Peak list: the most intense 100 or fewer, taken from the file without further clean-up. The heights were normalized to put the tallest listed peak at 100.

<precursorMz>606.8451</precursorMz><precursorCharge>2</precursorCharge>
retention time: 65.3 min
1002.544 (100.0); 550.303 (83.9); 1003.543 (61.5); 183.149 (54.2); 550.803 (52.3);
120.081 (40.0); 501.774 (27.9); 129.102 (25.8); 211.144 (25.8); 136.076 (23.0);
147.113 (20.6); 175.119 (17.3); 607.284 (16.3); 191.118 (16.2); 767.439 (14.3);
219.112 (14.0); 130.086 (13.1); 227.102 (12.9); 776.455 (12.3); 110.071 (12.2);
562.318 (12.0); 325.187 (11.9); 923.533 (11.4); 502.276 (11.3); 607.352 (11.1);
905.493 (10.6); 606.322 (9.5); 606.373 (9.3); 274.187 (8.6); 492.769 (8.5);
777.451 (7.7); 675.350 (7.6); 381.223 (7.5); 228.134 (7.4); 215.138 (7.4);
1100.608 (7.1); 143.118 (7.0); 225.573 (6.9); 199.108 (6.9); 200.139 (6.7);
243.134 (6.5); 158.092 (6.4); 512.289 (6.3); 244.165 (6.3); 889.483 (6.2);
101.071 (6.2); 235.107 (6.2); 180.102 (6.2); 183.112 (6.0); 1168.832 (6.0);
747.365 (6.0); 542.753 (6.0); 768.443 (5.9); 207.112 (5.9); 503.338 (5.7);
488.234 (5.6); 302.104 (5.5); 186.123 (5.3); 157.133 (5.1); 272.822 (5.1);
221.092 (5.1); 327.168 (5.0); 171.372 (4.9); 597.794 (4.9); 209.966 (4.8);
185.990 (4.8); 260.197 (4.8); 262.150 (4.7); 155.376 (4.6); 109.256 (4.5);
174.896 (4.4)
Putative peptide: LPPETLSASGLK [firm, 99%]
Mods: none | Formula: C54H93N13O18 | Precursor mass error: -0.4 ppm | Cleavages seen: 7 of 11 | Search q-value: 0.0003 | Stretches of unproven order: T5-L6, S7-G10
Peak annotations:
  129.102 y1-18
  130.086 y1-17
  147.113 y1
  183.149 a2
  199.108 int PE-28
  211.144 b2
  215.138 int TL
  227.102 int PE
  260.197 y2
  492.769 y10-18^2+
  501.774 y10^2+
  502.276 y10^2+ isotope
  550.303 y11^2+
  550.803 y11^2+ isotope
  562.318 y6
  776.455 y8
  905.493 y9
  1002.544 y10
  1003.543 y10 isotope

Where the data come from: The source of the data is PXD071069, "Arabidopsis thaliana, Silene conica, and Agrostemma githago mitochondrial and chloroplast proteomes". Percoll-gradient chloroplasts from rosette leaves; lysis with PreOmics iST buffer, S-trap trypsin digestion; nanoLC (EASY-nLC 1200, Aurora 25 cm C18, 160 min gradient) on Q Exactive HF, positive ESI, data-dependent top-12 MS/MS; label-free quantification. Sample details: organism: Arabidopsis thaliana; strain: Col-0; material: purified chloroplasts from rosette leaves; time: about 9 weeks after sowing; medium: potting mix, short day (10 h light); extract: PreOmics iST lysis, S-trap tryptic digest. Digestion enzyme: trypsin. The spectra come from Q Exactive HF, and fragmentation was by HCD.